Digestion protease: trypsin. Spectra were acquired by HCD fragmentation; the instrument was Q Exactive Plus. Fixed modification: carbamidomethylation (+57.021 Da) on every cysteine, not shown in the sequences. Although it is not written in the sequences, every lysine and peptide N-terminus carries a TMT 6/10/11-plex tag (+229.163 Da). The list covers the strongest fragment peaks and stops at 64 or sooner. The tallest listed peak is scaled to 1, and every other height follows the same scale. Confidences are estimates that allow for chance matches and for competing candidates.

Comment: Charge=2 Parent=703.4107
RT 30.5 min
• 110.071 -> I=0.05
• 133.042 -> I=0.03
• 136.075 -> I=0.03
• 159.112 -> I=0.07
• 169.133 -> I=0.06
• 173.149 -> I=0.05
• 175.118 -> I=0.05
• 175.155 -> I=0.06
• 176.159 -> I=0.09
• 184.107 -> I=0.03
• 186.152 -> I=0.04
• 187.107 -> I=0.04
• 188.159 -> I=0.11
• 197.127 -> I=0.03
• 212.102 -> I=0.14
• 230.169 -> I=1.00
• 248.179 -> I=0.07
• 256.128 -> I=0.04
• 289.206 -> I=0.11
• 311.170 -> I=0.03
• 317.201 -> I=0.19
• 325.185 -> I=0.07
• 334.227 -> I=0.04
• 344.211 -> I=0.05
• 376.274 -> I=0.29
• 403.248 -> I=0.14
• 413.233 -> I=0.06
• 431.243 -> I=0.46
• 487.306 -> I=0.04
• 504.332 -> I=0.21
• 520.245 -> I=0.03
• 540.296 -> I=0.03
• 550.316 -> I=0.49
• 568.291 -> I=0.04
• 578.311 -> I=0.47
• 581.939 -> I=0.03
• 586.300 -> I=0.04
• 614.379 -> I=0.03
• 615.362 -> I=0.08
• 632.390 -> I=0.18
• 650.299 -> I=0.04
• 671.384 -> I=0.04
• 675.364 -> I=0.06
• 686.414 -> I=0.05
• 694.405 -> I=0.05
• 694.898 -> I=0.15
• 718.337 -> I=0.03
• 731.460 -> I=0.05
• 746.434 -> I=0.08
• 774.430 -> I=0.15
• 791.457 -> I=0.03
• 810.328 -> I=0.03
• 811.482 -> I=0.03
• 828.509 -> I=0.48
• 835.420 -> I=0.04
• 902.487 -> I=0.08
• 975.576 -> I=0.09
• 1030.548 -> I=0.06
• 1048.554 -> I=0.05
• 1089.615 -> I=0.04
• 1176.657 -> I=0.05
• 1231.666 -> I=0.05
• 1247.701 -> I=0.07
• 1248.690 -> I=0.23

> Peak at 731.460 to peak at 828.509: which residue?
Here the gap is 97.049, a match for proline (P) with its residue mass of 97.053.

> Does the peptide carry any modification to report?
Negative.

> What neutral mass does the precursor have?
In daltons, 1404.807, from (m/z − 1.00728) × 2.

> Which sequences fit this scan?
  SNFPVQQK (prob. 99%)

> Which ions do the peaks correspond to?
PV-CO internal: 169.133
PV internal: 197.127
whole tag: 230.169
a1: 289.206
b1: 317.201
PVQ internal: 325.185
y1: 376.274
a2: 403.248
b2-H2O: 413.233
b2: 431.243
y2-NH3: 487.306
y2: 504.332
a3: 550.316
b3: 578.311
y3-H2O: 614.379
y3-NH3: 615.362
y3: 632.390
b4: 675.364
parent-H2O²⁺: 694.405
parent-NH3²⁺: 694.898
y4: 731.460
a5: 746.434
b5: 774.430
y5-NH3: 811.482
y5: 828.509
b6: 902.487
y6: 975.576
b7: 1030.548
y7: 1089.615

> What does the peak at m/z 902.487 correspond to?
The signal at m/z 902.487 is annotated b6: the first 6 residues (SNFPVQ), charge 1+.

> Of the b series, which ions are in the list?
b1, b2, b3, b4, b5, b6 and b7.